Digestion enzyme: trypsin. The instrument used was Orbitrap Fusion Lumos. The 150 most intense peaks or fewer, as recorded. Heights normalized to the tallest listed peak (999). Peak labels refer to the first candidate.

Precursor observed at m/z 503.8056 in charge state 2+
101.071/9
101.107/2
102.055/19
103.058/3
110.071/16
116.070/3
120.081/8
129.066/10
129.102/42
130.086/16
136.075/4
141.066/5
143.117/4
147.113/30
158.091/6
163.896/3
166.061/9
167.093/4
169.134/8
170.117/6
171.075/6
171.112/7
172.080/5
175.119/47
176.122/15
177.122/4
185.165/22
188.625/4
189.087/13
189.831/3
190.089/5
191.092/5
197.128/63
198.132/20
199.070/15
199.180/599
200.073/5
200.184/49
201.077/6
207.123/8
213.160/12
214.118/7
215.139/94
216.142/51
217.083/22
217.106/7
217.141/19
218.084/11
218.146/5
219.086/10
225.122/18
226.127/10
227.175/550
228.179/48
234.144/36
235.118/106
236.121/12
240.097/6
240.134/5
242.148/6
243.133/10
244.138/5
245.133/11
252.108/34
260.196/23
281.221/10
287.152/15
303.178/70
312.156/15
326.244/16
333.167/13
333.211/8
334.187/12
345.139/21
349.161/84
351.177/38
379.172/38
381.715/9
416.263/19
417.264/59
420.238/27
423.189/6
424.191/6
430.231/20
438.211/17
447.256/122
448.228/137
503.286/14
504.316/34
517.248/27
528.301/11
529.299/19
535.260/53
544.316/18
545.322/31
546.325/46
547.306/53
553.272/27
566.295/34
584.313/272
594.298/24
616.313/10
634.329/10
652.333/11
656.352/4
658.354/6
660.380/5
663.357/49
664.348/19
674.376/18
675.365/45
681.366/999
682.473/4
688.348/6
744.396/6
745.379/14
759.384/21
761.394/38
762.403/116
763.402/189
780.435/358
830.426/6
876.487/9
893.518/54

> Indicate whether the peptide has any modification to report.
Negative.

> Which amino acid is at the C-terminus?
Lysine [K].

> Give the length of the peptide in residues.
A total of 9 residues.

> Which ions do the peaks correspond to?
681.366 is y6, 199.180 is a2, 227.175 is b2, 780.435 is y7, 584.313 is y5, 763.402 is y7-NH3, 448.228 is int VPHN, 447.256 is y4, 235.118 is int PH, 349.161 is int PHN, 197.128 is int VP, 893.518 is y8, 535.260 is int PHNVS, 200.184 is a2 isotope, 663.357 is y6-H2O, 228.179 is b2 isotope, 129.102 is y1-H2O, 351.177 is int HNV, 234.144 is y2, 252.108 is int HN, 147.113 is y1, 185.165 is int IV-CO, 430.231 is y4-NH3, 198.132 is int VP isotope, 438.211 is int HNVS, 130.086 is y1-NH3, 110.071 is imm. H, 326.244 is b3, 236.121 is int PH isotope, 213.160 is int IV, 334.187 is int VPH, 876.487 is y8-NH3, 381.715 is y7-H2O++, 169.134 is int VP-CO, 333.211 is y3, 207.123 is int PH-CO, 214.118 is int NV, 101.107 is imm. K

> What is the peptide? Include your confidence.
IIVPHNVSK, probability 99%

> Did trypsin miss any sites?
Missed cleavages: none.